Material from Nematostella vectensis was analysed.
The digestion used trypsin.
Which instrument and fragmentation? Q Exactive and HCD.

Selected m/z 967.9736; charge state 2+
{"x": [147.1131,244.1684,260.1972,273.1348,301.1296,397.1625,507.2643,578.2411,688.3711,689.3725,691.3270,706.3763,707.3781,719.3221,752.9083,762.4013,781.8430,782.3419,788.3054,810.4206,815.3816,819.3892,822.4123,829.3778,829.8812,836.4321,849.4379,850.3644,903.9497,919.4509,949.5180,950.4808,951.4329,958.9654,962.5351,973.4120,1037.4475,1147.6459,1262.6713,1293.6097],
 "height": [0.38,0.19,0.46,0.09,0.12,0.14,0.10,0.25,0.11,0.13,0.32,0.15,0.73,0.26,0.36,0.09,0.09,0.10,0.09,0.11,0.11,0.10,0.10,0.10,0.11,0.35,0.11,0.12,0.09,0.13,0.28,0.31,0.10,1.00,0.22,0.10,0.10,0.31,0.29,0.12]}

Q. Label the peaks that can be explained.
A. y(1) +K at 147.1131, y(2) +L at 260.1972, y(6) at 762.4013, y(7) +S at 849.4379, y(8) +L at 962.5351, y(10) +GK at 1147.6459, y(11) +D at 1262.6713, y(13) 2+ +NK at 752.9083, y(14) 2+ +D at 810.4206, b(7) at 788.3054, b(9) +GK at 973.4120, b(14) 2+ at 781.8430, b(15)-H2O 2+ at 829.3778, prec-H2O 2+ at 958.9654, b(14) 2+ isotope at 782.3419, b(15)-H2O 2+ isotope at 829.8812

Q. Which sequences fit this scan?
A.
1. EADDNKDGKLSMEEILK (confidence 0.99)

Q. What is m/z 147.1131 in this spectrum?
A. Peak m/z 147.1131 -> y(1): the last residue (K), charge 1+.

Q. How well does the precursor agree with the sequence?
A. The computed m/z is 967.9724; the error is therefore +1.2 ppm.

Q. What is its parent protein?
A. Reticulocalbin-3 (NEMVEDRAFT_v1g79348, A7RFA2), residues 217 to 233; the same sequence is also encoded elsewhere (other genes: 1).